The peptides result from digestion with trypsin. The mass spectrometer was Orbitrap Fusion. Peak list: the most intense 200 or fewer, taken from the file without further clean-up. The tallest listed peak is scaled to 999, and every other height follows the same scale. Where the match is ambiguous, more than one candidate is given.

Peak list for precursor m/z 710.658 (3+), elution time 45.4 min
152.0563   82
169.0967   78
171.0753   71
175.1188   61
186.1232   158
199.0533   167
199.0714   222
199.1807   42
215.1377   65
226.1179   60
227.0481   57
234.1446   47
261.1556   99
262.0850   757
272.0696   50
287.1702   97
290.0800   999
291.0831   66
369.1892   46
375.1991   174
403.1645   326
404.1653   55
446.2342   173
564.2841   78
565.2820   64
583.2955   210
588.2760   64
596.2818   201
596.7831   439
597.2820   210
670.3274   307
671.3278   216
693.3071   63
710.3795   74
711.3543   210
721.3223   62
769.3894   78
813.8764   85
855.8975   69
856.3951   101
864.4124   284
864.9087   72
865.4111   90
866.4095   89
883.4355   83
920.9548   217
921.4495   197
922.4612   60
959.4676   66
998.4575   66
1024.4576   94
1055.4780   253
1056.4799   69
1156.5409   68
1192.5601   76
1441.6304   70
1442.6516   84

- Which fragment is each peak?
  y2	261.1556
y3	375.1991
y4	446.2342
y5	583.2955
y6	670.3274
y7	769.3894
y8	883.4355
y9	998.4575
y10	1055.4780
y11	1156.5409
y14	1441.6304
y14++	721.3223
y16++	813.8764
y17++	864.4124
y18++	920.9548
b2	290.0800
b3	403.1645
y17-NH3++	855.8975
b2-H2O	272.0696
b14-H2O	1442.6516
a2	262.0850
int GK	186.1232
int LT	215.1377
int TGK	287.1702
b2 iso1	291.0831
b3 iso1	404.1653
y6 iso1	671.3278
y17-NH3++ iso1	856.3951
y17++ iso1	864.9087
y17++ iso2	865.4111
y18++ iso1	921.4495
y10 iso1	1056.4799

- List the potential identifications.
  * C(cam)ELTGKGPMTGN(deam)NVSHANNK: 90%
* C(cam)ELTGKGPMTGNN(deam)VSHANNK: 5%

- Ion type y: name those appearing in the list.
  y2, y3, y4, y5, y6, y7, y8, y9, y10, y11, y14, y16, y17 and y18.

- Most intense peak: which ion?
  The identity of the m/z 290.0800 peak is b2: the first 2 residues (CE), charge 1+.

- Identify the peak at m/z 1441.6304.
  Peak m/z 1441.6304 -> y14: the last 14 residues (GPMTGNNVSHANNK), charge 1+.